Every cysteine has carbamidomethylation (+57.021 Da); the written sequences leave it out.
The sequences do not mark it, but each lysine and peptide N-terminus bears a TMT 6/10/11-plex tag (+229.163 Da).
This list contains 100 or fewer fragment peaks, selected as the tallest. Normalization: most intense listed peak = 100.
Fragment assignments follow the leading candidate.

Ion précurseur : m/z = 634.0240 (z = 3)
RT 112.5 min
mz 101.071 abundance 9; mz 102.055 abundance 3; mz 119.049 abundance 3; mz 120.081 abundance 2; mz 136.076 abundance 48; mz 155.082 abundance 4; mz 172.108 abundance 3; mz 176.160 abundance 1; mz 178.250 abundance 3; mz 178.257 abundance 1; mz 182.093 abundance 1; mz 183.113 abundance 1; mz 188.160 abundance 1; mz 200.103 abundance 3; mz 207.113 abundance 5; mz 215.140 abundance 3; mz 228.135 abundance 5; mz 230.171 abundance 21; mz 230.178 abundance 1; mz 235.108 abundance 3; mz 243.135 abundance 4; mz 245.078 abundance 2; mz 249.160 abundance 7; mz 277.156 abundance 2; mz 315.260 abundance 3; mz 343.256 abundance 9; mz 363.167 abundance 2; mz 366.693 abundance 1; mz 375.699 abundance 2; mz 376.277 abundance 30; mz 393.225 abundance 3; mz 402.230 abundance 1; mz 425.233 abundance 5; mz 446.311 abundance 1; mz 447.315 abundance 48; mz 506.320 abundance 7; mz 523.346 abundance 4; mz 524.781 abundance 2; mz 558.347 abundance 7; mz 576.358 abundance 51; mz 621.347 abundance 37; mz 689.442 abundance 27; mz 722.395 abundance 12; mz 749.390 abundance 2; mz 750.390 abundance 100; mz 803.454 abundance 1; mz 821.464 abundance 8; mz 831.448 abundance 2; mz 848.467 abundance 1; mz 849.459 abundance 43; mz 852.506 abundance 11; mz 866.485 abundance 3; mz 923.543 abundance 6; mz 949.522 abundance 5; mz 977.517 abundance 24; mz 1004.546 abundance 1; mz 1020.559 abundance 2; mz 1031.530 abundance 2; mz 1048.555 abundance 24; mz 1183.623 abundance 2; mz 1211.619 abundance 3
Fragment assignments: {"376.277": "y1+ +K", "447.315": "y2+ +A", "576.358": "y3+ +E", "689.442": "y4+ +L", "852.506": "y5+ +Y", "923.543": "y6+ +A", "343.256": "b1+ +L", "506.320": "b2+ +Y", "621.347": "b3+ +D", "750.390": "b4+ +E", "849.459": "b5+ +V", "977.517": "b6+ +Q", "1048.555": "b7+ +A", "1211.619": "b8+ +Y", "558.347": "y3-H2O+", "831.448": "b5-H2O+", "1031.530": "b7-NH3+", "315.260": "a1+", "722.395": "a4+", "821.464": "a5+", "949.522": "a6+", "1020.559": "a7+", "1183.623": "a8+", "172.108": "internal QA-CO", "200.103": "internal QA", "207.113": "internal AY-CO", "215.140": "internal LE-CO", "228.135": "internal VQ", "235.108": "internal AY", "243.135": "internal LE", "245.078": "internal DE", "249.160": "internal YL-CO", "277.156": "internal YL", "363.167": "internal QAY", "101.071": "Q immonium", "102.055": "E immonium", "136.076": "Y immonium", "230.171": "tag ion"}
Call: LYDEVQAYLEAK
Probability: 99%
Other contenders: none found
Mods: only the fixed ones | Elemental formula: C82[13C]8H140N16[15N]2O26 | Monoisotopic mass: 1899.0395 Da | Share of listed intensity explained: 93% | Cleavages seen: 11 of 11 | Protein's organism: Desulfitobacterium hafniense | Observed mass: 1899.050 Da

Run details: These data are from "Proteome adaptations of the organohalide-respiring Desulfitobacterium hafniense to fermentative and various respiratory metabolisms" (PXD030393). The biological source of the sample is Desulfitobacterium hafniense DCB-2. Experimental condition: strain: DCB-2; material: cells; extract: OFF-Gel peptide fraction; fraction: 01. Digestion protease: trypsin. Mass spectrometer Orbitrap Fusion Lumos, fragmentation HCD.